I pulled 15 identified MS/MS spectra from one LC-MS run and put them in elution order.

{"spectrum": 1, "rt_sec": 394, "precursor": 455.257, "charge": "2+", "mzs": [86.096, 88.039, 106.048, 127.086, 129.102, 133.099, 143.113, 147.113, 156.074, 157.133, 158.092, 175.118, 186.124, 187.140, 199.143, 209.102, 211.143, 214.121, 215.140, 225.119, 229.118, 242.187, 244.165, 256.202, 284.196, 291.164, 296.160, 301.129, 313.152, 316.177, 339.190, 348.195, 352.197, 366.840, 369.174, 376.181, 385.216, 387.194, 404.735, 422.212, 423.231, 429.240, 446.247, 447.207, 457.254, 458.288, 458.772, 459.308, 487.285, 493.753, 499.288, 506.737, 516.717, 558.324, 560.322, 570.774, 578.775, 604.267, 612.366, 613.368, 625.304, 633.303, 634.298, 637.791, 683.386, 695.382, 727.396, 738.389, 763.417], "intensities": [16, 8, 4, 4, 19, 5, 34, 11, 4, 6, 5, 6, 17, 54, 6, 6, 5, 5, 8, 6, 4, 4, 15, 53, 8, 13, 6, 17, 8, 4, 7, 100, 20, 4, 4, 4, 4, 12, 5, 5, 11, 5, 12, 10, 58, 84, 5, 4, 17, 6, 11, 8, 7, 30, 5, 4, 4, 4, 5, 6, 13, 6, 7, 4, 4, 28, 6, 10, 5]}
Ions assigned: 147.113: y1 +K; 291.164: y3 +GS; 487.285: y5 +PV; 558.324: y6 +A; 695.382: y7 +H; 348.195: y7^2; 404.735: y8^2 +I; 215.140: b2 +TI; 352.197: b3 +H; 423.231: b4 +A; 763.417: b8; 129.102: y1-H2O; 339.190: y7-H2O^2; 86.096: imm(L/I)
First choice: TIHAPVGSK, firm, 99%
Explained intensity: 32%
Bonds covered: 6 of 8
From protein: Na(+)-translocating NADH-quinone reductase subunit F (nqrF, G4STF8)

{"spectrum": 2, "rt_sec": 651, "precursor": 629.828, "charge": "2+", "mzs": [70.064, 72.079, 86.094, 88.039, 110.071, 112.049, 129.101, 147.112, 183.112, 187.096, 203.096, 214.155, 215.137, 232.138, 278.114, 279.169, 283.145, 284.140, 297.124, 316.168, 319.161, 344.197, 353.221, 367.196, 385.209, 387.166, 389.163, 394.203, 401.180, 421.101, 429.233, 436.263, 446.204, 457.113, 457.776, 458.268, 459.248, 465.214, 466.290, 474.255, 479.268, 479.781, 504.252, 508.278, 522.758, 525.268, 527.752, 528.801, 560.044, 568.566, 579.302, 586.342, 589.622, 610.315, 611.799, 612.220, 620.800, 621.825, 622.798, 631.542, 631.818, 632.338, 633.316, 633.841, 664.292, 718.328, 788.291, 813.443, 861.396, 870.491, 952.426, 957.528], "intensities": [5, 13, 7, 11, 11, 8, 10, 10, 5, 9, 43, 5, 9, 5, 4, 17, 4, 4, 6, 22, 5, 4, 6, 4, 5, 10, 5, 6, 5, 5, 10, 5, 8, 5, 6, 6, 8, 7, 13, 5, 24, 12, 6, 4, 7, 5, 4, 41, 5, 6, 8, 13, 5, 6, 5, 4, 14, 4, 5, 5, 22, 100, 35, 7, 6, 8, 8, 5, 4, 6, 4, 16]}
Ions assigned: 586.342: y4; 870.491: y8; 957.528: y9 +S; 479.268: y9^2; 528.801: y10^2 +V; 389.163: b4; 70.064: imm(P); 72.079: imm(V); 86.094: imm(L/I); 88.039: imm(D)
First choice: SDVSGGGIKPWR, good, 90%
Explained intensity: 19%
Bonds covered: 4 of 11
From protein: Large ribosomal subunit protein uL4 (rplD, G4STL7)

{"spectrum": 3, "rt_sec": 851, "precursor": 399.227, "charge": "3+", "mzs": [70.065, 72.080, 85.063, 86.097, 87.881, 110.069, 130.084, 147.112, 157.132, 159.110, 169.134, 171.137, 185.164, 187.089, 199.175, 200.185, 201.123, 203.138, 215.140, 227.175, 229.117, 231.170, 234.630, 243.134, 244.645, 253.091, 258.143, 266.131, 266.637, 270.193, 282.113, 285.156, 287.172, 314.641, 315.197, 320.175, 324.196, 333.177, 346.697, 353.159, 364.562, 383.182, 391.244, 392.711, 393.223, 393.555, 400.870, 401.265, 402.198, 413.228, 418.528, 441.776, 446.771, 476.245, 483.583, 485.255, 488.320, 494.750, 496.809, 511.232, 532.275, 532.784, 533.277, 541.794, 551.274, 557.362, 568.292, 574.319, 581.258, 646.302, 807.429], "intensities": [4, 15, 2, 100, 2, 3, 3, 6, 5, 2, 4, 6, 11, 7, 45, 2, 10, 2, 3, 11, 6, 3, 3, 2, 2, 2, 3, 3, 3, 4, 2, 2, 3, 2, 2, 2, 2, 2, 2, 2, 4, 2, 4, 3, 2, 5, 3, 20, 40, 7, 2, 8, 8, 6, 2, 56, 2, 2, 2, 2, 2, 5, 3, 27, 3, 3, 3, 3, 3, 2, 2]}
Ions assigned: 147.112: y1 +K; 413.228: y7^2; 485.255: y9^2 +SG; 541.794: y10^2 +L; 227.175: b2 +LL; 807.429: b8; 130.084: y1-NH3; 258.143: y2-H2O; 476.245: y9-H2O^2; 532.784: y10-H2O^2; 533.277: y10-NH3^2; 393.223: precursor-H2O^3; 393.555: precursor-NH3^3; 201.123: internal LS; 215.140: internal IE-CO; 229.117: internal DI; 243.134: internal IE; 253.091: internal HD; 86.097: imm(L/I); 110.069: imm(H)
First choice: LLSGHDIAIEK, good, 90%
Explained intensity: 49%
Bonds covered: 5 of 10
From protein: MxaK protein involved in methanol oxidation (mxaK, G4SV04)

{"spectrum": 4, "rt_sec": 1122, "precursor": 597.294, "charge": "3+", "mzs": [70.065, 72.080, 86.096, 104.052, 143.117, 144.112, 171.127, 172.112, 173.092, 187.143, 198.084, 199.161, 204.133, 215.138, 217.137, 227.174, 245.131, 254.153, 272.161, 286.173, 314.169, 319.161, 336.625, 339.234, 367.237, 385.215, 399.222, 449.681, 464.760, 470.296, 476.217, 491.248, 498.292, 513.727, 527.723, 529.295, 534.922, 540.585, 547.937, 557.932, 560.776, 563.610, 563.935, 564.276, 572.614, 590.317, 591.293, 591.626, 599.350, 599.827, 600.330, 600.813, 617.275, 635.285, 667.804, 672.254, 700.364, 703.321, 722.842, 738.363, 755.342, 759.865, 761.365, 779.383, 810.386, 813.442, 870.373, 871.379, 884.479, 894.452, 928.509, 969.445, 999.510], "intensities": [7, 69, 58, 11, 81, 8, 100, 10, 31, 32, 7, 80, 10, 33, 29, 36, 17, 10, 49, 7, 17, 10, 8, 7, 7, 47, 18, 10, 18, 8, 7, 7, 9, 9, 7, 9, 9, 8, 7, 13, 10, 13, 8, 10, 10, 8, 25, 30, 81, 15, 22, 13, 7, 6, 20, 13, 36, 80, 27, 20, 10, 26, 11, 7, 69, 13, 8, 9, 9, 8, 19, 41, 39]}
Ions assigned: 617.275: y10^2; 667.804: y11^2 +T; 703.321: y12^2 +A; 759.865: y13^2 +I; 810.386: y14^2 +T; 272.161: b3 +GIT; 254.153: b3-H2O; 367.237: b4-H2O; 143.117: a2; 591.293: precursor-H2O^3; 591.626: precursor-NH3^3; 72.080: imm(V); 86.096: imm(L/I)
First choice: GITIATAHVEYESENR, good, 90%
Explained intensity: 32%
Bonds covered: 5 of 15
From protein: Elongation factor Tu (tufB, G4STM9)

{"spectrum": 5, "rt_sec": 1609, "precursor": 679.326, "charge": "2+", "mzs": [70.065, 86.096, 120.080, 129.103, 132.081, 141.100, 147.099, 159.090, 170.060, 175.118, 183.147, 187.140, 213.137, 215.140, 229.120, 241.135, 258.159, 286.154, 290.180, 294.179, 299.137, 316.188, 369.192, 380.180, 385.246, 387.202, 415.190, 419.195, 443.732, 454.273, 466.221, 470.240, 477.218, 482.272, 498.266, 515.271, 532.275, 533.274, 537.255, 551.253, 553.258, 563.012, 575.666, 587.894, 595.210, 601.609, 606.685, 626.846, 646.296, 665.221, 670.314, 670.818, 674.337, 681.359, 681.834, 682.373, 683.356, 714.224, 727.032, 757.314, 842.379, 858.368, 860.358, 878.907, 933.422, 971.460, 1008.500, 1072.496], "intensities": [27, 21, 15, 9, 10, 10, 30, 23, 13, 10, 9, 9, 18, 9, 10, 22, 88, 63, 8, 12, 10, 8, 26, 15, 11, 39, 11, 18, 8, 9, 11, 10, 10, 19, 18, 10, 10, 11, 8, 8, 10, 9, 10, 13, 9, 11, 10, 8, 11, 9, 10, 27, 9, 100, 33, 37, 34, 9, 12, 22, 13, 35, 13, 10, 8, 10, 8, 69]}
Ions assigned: 294.179: y2 +FK; 466.221: y4 +GD; 757.314: y7 +GSM[Oxidation]; 858.368: y8 +T; 971.460: y9 +I; 1072.496: y10 +T; 286.154: b2 +WV; 387.202: b3 +T; 129.103: y1-H2O; 477.218: y9-H2O^2; 1008.500: y10-CH4SO; 369.192: b3-H2O; 482.272: b4-H2O; 258.159: a2; 670.314: precursor-H2O^2; 670.818: precursor-NH3^2; 215.140: internal TI; 316.188: internal TIT; 86.096: imm(L/I); 120.080: imm(F); 159.090: imm(W)
First choice: WVTITGSM[Oxidation]GDFK, firm, 99%
Explained intensity: 43%
Bonds covered: 6 of 11
From protein: Particulate methane monooxygenase, B subunit (pmoB, G4SZ64)

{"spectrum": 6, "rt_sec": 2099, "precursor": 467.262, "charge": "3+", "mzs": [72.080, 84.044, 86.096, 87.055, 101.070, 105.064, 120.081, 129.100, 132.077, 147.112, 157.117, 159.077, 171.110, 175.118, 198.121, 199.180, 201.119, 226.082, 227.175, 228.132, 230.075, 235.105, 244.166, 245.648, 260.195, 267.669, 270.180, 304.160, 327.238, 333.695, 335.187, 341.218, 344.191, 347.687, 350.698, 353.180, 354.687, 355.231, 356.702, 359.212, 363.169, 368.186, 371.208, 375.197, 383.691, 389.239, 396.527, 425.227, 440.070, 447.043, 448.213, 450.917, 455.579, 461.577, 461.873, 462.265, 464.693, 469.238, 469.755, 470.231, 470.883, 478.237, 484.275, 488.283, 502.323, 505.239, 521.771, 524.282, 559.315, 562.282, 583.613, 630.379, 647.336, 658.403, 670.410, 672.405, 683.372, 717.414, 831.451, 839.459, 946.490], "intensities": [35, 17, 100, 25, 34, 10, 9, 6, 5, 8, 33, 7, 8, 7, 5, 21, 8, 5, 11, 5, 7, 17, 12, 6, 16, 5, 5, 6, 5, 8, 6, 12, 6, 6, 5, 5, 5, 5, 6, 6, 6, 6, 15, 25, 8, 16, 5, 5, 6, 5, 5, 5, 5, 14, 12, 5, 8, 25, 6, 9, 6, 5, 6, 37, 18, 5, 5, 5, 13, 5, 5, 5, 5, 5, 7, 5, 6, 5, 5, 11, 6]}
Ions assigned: 147.112: y1 +K; 260.195: y2 +I; 389.239: y3 +E; 502.323: y4 +I; 630.379: y5 +Q; 717.414: y6 +S; 359.212: y6^2; 831.451: y7 +N; 946.490: y8 +D; 270.180: b3 +VGL; 341.218: b4 +A; 683.372: b7 +IDN; 350.698: y6-NH3^2; 521.771: y9-NH3^2; 129.100: a2; 355.231: internal GLAI; 484.275: internal QIEI; 72.080: imm(V); 84.044: imm(E-H2O); 86.096: imm(L/I); 87.055: imm(N); 101.070: imm(Q)
First choice: VGLAIDNSQIEIK, firm, 99%
Explained intensity: 40%
Bonds covered: 10 of 12
From protein: Large ribosomal subunit protein uL6 (rplF, G4STK3)

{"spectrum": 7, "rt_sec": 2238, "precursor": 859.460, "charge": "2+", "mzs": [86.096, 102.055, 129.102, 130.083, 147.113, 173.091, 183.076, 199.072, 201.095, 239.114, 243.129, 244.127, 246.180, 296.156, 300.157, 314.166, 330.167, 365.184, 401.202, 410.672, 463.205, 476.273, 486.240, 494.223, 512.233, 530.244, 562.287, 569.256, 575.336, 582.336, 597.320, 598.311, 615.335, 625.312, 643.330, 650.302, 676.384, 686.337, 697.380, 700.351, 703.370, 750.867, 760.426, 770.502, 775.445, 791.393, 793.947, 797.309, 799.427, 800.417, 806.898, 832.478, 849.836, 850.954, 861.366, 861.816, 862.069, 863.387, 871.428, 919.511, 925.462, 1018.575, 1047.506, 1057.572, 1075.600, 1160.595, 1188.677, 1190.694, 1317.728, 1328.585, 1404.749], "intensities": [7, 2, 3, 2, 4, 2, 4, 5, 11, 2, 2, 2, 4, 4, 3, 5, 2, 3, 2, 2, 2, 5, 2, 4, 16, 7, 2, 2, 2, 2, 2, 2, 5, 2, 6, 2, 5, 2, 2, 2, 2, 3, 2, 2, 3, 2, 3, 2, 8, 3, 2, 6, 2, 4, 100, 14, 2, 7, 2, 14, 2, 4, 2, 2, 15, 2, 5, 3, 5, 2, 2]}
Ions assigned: 147.113: y1 +K; 246.180: y2 +V; 476.273: y4 +TE; 575.336: y5 +V; 676.384: y6 +T; 775.445: y7 +V; 832.478: y8 +G; 919.511: y9 +S; 1018.575: y10 +V; 1075.600: y11 +G; 1188.677: y12 +I; 1317.728: y13 +E; 1404.749: y14 +S; 314.166: b3 +EAL; 401.202: b4 +S; 530.244: b5 +E; 643.330: b6 +I; 700.351: b7 +G; 799.427: b8 +V; 129.102: y1-H2O; 1057.572: y11-H2O; 183.076: b2-H2O; 296.156: b3-H2O; 512.233: b5-H2O; 625.312: b6-H2O; 925.462: b10-H2O; 102.055: a1; 173.091: a2; 615.335: a6; 850.954: precursor-NH3^2; 244.127: internal GVS; 300.157: internal EIG; 330.167: internal LSE; 86.096: imm(L/I)
First choice: EALSEIGVSGVTVTEVK, firm, 99%
Explained intensity: 44%
Bonds covered: 13 of 16
From protein: Nitrogen regulatory protein P-II 2 (glnK, G4T2R9)

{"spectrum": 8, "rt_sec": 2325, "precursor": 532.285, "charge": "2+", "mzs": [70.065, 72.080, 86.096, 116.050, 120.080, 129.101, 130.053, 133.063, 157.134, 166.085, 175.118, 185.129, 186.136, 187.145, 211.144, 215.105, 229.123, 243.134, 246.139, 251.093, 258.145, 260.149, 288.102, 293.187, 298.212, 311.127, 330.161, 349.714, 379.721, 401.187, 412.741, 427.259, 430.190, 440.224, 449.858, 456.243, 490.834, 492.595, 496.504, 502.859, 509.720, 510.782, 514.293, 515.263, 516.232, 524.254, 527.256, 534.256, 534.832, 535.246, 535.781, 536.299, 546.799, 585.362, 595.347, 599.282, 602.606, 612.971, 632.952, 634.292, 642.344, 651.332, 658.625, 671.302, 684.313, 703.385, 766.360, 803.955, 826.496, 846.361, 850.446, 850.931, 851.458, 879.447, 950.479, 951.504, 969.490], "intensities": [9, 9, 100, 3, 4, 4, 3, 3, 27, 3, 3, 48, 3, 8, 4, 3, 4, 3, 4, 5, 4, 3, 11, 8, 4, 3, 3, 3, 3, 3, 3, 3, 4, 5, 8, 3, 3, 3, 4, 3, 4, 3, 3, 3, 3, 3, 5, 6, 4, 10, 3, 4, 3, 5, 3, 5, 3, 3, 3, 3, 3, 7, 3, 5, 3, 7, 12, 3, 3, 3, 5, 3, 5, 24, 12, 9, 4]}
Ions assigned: 651.332: y5; 766.360: y6 +D; 879.447: y7 +L; 440.224: y7^2; 950.479: y8 +A; 185.129: b2 +IA; 298.212: b3 +L; 129.101: y1-H2O; 258.145: y2-H2O; 157.134: a2; 243.134: internal IE; 86.096: imm(L/I); 120.080: imm(F)
First choice: IALDFDIEK, firm, 98%
Explained intensity: 48%
Bonds covered: 4 of 8
From protein: Cytochrome c1 (petC, G4T0P7)

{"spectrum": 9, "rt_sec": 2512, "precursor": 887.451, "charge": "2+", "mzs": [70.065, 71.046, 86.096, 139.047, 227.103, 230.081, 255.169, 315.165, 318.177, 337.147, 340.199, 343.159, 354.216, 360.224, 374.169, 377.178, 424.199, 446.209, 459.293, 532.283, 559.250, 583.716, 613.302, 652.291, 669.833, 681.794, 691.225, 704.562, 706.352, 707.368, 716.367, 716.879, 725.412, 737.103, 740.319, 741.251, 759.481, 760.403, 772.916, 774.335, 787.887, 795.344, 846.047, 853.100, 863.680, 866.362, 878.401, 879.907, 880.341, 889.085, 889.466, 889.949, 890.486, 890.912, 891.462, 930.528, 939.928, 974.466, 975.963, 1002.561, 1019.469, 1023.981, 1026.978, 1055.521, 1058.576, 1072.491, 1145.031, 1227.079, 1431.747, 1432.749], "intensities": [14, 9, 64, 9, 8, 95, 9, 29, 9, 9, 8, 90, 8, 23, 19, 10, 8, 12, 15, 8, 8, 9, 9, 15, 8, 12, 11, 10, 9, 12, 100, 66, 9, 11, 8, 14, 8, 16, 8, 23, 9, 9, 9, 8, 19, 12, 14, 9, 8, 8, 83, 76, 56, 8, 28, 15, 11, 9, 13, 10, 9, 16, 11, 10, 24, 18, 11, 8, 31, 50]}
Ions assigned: 360.224: y3 +NVK; 459.293: y4 +V; 930.528: y9; 1058.576: y11 +GA; 1431.747: y14 +PEF; 716.367: y14^2; 772.916: y15^2 +I; 230.081: b2 +ND; 343.159: b3 +I; 707.368: y14-H2O^2; 315.165: a3; 374.169: internal PEF; 559.250: internal PEFGAG; 70.065: imm(P); 86.096: imm(L/I); 1432.749: y14 isotope
First choice: NDIPEFGAGDTVVVNVK, good, 90%
Explained intensity: 42%
Bonds covered: 6 of 16
From protein: Large ribosomal subunit protein bL19 (rplS, G4T228)

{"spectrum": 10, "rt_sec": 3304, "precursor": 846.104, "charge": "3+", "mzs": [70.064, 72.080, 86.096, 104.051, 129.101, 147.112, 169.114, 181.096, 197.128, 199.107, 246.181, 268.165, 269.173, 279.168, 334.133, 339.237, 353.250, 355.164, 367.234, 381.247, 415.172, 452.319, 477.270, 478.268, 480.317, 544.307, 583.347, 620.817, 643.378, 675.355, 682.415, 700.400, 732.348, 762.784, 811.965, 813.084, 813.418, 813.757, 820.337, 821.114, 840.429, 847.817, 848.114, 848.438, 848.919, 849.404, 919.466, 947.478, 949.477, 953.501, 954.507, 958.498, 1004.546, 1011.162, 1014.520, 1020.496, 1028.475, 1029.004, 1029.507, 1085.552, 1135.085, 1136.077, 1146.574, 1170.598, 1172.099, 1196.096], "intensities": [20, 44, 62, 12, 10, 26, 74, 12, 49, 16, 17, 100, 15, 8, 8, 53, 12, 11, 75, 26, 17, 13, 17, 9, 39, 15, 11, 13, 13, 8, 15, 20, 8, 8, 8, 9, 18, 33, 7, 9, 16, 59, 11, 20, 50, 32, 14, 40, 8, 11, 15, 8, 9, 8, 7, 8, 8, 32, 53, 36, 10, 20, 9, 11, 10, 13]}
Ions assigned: 147.112: y1 +K; 246.181: y2 +V; 840.429: y7; 953.501: y8 +L; 947.478: y18^2; 1029.004: y19^2 +Y; 1085.552: y20^2 +I; 1135.085: y21^2 +V; 1170.598: y22^2 +A; 813.084: y23^3 +P; 197.128: b2 +VP; 268.165: b3 +A; 367.234: b4 +V; 480.317: b5 +I; 643.378: b6 +Y; 700.400: b7 +G; 1014.520: b11; 129.101: y1-H2O; 1020.496: y19-NH3^2; 339.237: a4; 452.319: a5; 381.247: internal PAVI; 70.064: imm(P); 72.080: imm(V); 86.096: imm(L/I); 104.051: imm(M); 813.418: y23^3 isotope; 813.757: y23^3 2nd isotope; 1029.507: y19^2 isotope
First choice: VPAVIYGGEAGPEMLVLDHNEVVK, good, 90%
Explained intensity: 59%
Bonds covered: 12 of 23
From protein: Large ribosomal subunit protein bL25 (rplY, G4SU82)

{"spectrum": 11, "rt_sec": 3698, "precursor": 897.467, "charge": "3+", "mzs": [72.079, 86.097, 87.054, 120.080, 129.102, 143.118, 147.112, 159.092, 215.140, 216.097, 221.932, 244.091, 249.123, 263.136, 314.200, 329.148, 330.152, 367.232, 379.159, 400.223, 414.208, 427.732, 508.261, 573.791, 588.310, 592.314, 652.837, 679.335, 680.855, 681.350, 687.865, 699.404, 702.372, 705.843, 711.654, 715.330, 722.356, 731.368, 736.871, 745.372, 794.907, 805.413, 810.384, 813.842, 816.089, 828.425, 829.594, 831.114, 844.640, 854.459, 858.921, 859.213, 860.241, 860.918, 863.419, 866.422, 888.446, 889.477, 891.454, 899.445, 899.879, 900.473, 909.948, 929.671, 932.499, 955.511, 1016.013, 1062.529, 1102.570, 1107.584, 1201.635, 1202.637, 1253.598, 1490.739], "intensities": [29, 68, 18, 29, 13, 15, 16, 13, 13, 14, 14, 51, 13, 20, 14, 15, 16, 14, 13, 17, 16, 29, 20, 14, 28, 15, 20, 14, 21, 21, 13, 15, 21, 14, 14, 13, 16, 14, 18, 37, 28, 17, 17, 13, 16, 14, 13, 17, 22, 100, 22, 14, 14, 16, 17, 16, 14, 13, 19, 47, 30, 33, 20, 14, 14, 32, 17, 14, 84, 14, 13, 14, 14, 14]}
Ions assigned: 147.112: y1 +K; 854.459: y8; 427.732: y8^2; 955.511: y9 +T; 1102.570: y10 +F; 1201.635: y11 +V; 508.261: b4; 1062.529: b9; 588.310: b10^2 +L; 680.855: b12^2 +AN; 745.372: b13^2 +E; 794.907: b14^2 +V; 1016.013: b18^2; 129.102: y1-H2O; 592.314: y11-H2O^2; 909.948: b16-H2O^2; 891.454: precursor-H2O^3; 216.097: internal SQ; 244.091: internal NE; 249.123: internal FT; 72.079: imm(V); 86.097: imm(L/I); 87.054: imm(N); 120.080: imm(F); 159.092: imm(W); 1202.637: y11 isotope
First choice: WAIHPSQIELANEVFTPPAAEIEK, good, 90%
Explained intensity: 48%
Bonds covered: 10 of 23
From protein: Malyl-CoA lyase (mclA1, G4T3S6)

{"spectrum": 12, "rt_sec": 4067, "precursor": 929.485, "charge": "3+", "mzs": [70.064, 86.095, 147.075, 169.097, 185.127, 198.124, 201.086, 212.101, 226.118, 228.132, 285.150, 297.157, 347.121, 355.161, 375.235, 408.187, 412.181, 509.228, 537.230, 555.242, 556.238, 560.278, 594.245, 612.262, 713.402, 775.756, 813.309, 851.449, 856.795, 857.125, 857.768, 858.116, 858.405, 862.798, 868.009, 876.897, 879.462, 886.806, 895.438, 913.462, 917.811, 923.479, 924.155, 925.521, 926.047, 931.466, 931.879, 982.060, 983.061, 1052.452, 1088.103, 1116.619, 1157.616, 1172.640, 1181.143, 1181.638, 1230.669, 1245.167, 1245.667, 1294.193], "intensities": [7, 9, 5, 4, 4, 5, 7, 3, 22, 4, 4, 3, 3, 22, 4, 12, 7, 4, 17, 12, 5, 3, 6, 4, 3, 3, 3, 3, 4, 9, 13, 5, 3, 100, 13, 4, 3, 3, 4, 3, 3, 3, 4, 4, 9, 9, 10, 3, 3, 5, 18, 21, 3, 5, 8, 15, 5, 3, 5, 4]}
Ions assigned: 375.235: y3 +TVR; 713.402: y12^2; 868.009: y15^2 +PVL; 925.521: y16^2 +D; 982.060: y17^2 +I; 1088.103: y19^2 +PD; 1116.619: y20^2 +G; 1181.143: y21^2 +E; 1245.167: y22^2 +Q; 862.798: y23^3 +P; 201.086: b2 +EA; 555.242: b5 +PQE; 612.262: b6 +G; 1052.452: b10; 408.187: b4-H2O; 537.230: b5-H2O; 594.245: b6-H2O; 923.479: precursor-H2O^3; 297.157: internal APQ; 355.161: internal PQE; 412.181: internal PQEG; 70.064: imm(P); 86.095: imm(L/I); 1181.638: y21^2 isotope; 1245.667: y22^2 isotope
First choice: EAPQEGPDIDPVLLRPVDDLELTVR, good, 90%
Explained intensity: 63%
Bonds covered: 10 of 24
From protein: DNA-directed RNA polymerase subunit alpha (rpoA, G4STJ4)

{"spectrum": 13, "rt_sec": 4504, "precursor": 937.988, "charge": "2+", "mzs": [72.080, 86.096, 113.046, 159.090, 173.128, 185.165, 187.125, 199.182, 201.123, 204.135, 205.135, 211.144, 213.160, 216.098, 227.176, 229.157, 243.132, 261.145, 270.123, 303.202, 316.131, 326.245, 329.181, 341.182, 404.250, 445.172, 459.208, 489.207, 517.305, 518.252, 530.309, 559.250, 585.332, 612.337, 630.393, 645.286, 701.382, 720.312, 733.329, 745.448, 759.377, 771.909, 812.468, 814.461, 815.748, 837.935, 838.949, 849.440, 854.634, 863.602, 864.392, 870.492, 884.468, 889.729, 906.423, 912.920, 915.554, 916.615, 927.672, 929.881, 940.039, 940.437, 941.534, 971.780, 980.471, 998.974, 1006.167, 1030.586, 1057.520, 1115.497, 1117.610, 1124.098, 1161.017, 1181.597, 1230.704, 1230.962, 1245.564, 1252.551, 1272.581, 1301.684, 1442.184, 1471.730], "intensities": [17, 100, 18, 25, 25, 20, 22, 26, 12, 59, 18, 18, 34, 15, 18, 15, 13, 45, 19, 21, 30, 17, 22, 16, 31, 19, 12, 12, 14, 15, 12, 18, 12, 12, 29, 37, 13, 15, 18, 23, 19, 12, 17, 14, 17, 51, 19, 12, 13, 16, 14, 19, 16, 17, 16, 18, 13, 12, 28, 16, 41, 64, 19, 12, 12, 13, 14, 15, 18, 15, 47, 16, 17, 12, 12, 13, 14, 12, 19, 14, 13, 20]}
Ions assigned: 204.135: y2 +GK; 303.202: y3 +V; 404.250: y4 +T; 745.448: y7 +DII; 915.554: y9 +GL; 1030.586: y10 +D; 1117.610: y11 +S; 1230.704: y12 +I; 837.935: y15^2 +WEE; 201.123: b2 +TV; 645.286: b5 +WEE; 1245.564: b11; 1471.730: b13 +II; 173.128: a2; 445.172: internal WEE; 459.208: internal EEIS; 72.080: imm(V); 86.096: imm(L/I); 159.090: imm(W); 205.135: y2 isotope
First choice: TVWEEISDGLDIITVGK, firm, 99%
Explained intensity: 33%
Bonds covered: 10 of 16
From protein: Energy-dependent translational throttle protein EttA (ettA, G4T2Q2)

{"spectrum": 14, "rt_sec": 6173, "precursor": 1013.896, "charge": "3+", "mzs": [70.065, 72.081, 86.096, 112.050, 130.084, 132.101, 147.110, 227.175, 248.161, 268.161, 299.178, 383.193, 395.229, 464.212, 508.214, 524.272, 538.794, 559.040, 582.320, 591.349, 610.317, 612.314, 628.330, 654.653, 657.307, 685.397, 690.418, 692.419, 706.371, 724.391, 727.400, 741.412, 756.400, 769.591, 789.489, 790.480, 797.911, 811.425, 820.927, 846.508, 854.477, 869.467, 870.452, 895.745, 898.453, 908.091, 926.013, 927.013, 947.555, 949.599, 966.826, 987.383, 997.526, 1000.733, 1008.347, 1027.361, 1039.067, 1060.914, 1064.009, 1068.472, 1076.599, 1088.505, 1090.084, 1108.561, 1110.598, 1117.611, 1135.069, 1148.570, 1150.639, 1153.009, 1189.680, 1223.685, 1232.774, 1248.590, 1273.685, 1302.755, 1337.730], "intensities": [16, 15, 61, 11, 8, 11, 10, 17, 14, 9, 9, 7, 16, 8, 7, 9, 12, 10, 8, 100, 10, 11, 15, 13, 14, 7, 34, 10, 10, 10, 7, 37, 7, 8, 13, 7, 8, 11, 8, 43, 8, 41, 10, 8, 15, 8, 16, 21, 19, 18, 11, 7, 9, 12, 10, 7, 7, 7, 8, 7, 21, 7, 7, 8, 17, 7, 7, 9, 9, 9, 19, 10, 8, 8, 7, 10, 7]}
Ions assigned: 147.110: y1 +K; 248.161: y2 +T; 395.229: y3 +F; 591.349: y5 +PV; 690.418: y6 +V; 789.489: y7 +V; 846.508: y8 +G; 947.555: y9 +T; 1076.599: y10 +E; 1189.680: y11 +I; 1302.755: y12 +L; 628.330: b6; 741.412: b7 +L; 130.084: y1-NH3; 692.419: y13-H2O^2; 610.317: b6-H2O; 724.391: b7-NH3; 227.175: internal LI; 657.307: internal PTETID; 70.065: imm(P); 72.081: imm(V); 86.096: imm(L/I)
First choice: LSELANLPTETIDLQVLIETGVVPVFTK, good, 90%
Explained intensity: 49%
Bonds covered: 13 of 27
From protein: Large ribosomal subunit protein uL15 (rplO, G4STJ9)

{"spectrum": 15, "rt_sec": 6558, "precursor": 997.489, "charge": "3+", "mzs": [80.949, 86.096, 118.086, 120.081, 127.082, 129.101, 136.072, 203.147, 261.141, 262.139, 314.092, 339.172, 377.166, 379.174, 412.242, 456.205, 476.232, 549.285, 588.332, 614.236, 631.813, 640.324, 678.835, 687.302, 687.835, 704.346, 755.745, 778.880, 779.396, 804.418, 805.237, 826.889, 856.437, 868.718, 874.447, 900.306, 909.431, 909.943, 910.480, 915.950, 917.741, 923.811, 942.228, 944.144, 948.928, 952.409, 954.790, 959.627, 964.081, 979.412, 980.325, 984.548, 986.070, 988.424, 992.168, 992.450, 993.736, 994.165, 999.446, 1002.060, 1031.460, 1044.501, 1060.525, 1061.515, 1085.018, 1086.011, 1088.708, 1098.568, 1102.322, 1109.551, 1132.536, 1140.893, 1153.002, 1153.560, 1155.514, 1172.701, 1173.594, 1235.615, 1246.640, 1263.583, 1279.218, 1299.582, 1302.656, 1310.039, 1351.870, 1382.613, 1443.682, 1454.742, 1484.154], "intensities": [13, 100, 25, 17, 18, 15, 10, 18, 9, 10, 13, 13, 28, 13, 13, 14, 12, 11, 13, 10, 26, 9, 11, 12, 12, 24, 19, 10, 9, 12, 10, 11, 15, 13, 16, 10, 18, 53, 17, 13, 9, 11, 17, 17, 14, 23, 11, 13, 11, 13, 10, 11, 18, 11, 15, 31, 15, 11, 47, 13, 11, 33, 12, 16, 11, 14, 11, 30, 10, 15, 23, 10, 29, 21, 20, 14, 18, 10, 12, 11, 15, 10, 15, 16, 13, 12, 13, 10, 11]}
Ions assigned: 262.139: y2 +DK; 377.166: y3 +D; 476.232: y4 +V; 704.346: y6 +EV; 874.447: y8 +AV; 1060.525: y10 +AD; 1173.594: y11 +L; 1302.656: y12 +E; 456.205: b4; 1132.536: b10; 129.101: y1-H2O; 856.437: y8-H2O; 1443.682: b13-H2O; 640.324: internal PEQVSV; 86.096: imm(L/I)
First choice: TPEQVSVDYIELSLNELADAVEVVDDK, good, 90%
Explained intensity: 22%
Bonds covered: 10 of 26
From protein: Periplasmic chaperone PpiD (MEALZ_3044, G4T2I1)

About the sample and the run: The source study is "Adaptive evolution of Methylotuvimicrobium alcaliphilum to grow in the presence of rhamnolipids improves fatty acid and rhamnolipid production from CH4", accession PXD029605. Origin (species): Methylotuvimicrobium alcaliphilum 20Z. Batch cultures in 10 ml Pi medium (3% NaCl) under methane:air at 30°C; cells harvested at 24 and 48 h, stored at −80°C; whole-proteome digestion and LC-MS/MS per published protocol; label-free NSAF quantification. The sample: material: cells; medium: Pi medium with methane. The peptides come from proteins digested with trypsin. The instrument was 6550 iFunnel Q-TOF LC/MS.